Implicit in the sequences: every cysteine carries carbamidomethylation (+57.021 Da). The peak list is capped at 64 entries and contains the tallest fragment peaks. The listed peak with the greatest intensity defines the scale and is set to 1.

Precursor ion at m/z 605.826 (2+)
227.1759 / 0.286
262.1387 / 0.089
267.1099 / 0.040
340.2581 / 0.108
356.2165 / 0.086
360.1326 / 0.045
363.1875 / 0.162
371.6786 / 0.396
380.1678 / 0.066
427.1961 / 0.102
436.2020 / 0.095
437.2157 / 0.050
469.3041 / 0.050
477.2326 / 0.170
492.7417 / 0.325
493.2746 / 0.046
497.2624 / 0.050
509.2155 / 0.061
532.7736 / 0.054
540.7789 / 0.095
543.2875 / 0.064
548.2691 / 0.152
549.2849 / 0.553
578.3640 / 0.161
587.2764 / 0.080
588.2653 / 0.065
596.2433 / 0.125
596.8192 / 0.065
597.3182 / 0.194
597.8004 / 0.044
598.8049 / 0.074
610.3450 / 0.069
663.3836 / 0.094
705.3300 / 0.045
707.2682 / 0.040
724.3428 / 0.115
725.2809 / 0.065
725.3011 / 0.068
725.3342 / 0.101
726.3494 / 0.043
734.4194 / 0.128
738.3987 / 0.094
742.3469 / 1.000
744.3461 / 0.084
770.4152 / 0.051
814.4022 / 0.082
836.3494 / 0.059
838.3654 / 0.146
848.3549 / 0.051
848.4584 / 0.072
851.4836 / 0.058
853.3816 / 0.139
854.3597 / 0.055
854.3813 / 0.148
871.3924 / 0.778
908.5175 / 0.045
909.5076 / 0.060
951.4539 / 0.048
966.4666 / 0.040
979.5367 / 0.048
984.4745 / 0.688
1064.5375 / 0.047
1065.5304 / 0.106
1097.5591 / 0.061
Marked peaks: b2 (227.1759) | y2 (262.1387) | EH internal (267.1099) | b3 (340.2581) | LIE internal (356.2165) | y3 (363.1875) | y7++ (371.6786) | HGAN internal (380.1678) | y8-H2O++ (427.1961) | y8++ (436.2020) | IEHG internal (437.2157) | b4 (469.3041) | y4 (477.2326) | y9++ (492.7417) | LIEH internal (493.2746) | b10++ (532.7736) | y5 (548.2691) | y10++ (549.2849) | y6-H2O (587.2764) | y6-NH3 (588.2653) | parent-H2O++ (596.8192) | parent-NH3++ (597.3182) | b6 (663.3836) | y7-H2O (724.3428) | b7 (734.4194) | y7 (742.3469) | b8 (848.4584) | y8-H2O (853.3816) | y8-NH3 (854.3597) | y8-H2O M+1 (854.3813) | y8 (871.3924) | y9-H2O (966.4666) | y9 (984.4745) | b10 (1064.5375) | y10 (1097.5591)
Top hit: LLIEHGANTDK
How sure: 99%
Stretches of unproven order: H5-G6

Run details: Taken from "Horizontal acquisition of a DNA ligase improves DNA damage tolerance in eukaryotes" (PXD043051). Sampled organism(s): Adineta vaga. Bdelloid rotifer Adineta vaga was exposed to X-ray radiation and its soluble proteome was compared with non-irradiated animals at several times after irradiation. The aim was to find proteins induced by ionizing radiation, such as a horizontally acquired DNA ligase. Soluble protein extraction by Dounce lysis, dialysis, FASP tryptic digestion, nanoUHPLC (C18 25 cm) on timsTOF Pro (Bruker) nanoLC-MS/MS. The sample: material: whole animal soluble protein extract. Proteins were cut into peptides with trypsin. Note that the instrument was timsTOF Pro.